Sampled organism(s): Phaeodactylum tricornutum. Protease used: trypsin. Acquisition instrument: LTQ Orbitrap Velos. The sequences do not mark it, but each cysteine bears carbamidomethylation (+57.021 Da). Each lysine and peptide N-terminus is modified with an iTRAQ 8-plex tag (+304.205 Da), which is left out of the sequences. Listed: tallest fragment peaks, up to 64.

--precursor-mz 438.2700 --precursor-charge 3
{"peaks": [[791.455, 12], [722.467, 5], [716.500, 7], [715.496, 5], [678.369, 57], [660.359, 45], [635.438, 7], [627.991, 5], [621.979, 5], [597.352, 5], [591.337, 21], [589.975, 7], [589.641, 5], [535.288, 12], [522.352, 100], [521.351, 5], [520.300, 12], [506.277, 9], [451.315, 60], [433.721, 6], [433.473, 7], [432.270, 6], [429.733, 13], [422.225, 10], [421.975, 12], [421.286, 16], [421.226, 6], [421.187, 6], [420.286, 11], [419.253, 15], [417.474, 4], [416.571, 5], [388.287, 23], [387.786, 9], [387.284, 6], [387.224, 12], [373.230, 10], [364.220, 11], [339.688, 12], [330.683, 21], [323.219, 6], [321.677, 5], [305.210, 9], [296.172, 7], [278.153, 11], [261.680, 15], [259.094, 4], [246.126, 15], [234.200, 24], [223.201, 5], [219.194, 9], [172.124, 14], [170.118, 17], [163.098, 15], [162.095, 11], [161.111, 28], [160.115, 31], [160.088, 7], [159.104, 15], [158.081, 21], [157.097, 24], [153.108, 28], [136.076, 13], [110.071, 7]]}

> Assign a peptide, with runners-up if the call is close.
GTGASIAK [98%]

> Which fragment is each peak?
y2 522.352
y1 451.315
b5 678.369
b5-H2O 660.359
b4 591.337
y2^2+ 261.680
b6 791.455
b3 520.300
intact tag 305.210
y3 635.438
prec-H2O^3+ 432.270
y4 722.467

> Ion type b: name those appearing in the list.
b3, b4, b5 and b6.

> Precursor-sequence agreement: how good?
Error in ppm: -6.8 (calculated m/z 438.2730).

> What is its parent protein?
40S ribosomal protein S24 (PTTT1_LOCUS25068, A0A8J9X776), residues 97 to 104.